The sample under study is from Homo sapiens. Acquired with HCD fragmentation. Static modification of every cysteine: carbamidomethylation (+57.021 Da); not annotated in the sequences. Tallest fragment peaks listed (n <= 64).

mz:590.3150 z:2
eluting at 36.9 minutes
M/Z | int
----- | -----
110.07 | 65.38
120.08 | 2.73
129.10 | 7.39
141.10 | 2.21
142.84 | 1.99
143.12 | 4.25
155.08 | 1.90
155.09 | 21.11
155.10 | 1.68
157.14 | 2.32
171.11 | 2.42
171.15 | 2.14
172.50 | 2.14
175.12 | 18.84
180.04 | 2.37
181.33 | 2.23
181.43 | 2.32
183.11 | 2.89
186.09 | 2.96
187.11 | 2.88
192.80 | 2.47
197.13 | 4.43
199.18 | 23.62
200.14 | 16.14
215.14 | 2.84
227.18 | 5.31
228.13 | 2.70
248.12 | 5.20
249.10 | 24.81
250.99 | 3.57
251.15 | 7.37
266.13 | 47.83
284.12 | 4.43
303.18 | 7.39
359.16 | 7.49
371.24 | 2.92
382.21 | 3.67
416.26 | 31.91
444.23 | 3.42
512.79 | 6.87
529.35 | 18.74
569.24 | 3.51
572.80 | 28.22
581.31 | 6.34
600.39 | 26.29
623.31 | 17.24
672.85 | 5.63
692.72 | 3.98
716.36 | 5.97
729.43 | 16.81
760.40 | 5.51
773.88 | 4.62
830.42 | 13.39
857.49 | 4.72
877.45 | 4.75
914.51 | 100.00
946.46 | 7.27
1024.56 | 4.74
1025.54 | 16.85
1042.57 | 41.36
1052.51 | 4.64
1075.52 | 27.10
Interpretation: HQGQEAILQR
Confidence: 99%
Could also be: n/a
Calculated monoisotopic mass: 1178.6156 Da; Backbone bonds with an ion: 9 of 9; Residues the ladder does not order: none
Ion assignments: 914.51 y8; 110.07 imm(H); 266.13 b2; 1042.57 y9; 416.26 y3; 600.39 y5; 249.10 b2-NH3; 199.18 internal IL-CO; 175.12 y1; 529.35 y4; 1025.54 y9-NH3; 729.43 y6; 303.18 y2; 512.79 y9-H2O++; 581.31 precursor-H2O++; 227.18 internal IL; 248.12 b2-H2O; 877.45 b8; 1024.56 y9-H2O; 857.49 y7; 186.09 internal QG